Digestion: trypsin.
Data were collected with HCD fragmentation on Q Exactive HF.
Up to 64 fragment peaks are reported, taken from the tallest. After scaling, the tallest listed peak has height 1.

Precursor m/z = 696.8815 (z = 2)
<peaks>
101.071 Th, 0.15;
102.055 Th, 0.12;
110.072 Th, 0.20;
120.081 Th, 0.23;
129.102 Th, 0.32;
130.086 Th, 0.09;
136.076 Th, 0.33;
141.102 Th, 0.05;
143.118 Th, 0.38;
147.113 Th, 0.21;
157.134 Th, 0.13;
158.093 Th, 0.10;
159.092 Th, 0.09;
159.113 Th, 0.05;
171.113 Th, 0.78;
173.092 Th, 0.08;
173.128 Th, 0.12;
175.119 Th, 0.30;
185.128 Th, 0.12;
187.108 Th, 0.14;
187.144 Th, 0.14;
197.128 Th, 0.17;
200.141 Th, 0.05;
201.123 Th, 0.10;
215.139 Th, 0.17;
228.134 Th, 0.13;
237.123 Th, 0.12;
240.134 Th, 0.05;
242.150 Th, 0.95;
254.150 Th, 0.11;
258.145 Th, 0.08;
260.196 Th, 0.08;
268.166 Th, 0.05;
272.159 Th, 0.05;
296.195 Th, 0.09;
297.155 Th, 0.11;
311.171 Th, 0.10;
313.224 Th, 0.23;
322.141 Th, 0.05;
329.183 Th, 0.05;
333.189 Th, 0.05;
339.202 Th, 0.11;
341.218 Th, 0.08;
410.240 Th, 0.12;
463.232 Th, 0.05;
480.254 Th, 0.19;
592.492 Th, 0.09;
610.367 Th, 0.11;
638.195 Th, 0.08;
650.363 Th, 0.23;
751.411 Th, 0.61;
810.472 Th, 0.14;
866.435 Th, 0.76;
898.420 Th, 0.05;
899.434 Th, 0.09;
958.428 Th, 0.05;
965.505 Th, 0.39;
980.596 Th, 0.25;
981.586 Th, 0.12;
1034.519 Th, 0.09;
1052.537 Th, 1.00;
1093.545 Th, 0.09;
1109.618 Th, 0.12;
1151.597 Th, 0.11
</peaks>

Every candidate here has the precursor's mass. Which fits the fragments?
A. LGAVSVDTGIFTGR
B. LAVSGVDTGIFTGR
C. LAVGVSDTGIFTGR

Selected: A, LGAVSVDTGIFTGR. Matched ions (b and y): 12 for A, 8 for B and 9 for C.

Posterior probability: 0.99
Fragment ions: 120.08: imm F; 143.12: a2; 158.09: y1-NH3; 159.11: internal VS-CO; 171.11: b2; 175.12: y1; 187.11: internal VS; 228.13: internal GAV; 240.13: internal AVS-H2O; 242.15: b3; 254.15: internal TGI-H2O; 258.15: internal AVS; 272.16: internal TGI; 313.22: a4; 333.19: y3; 341.22: b4; 410.24: b5-H2O; 463.23: y4-NH3; 480.25: y4; 650.36: y6; 751.41: y7; 866.44: y8; 965.51: y9; 1034.52: y10-H2O; 1052.54: y10; 1151.60: y11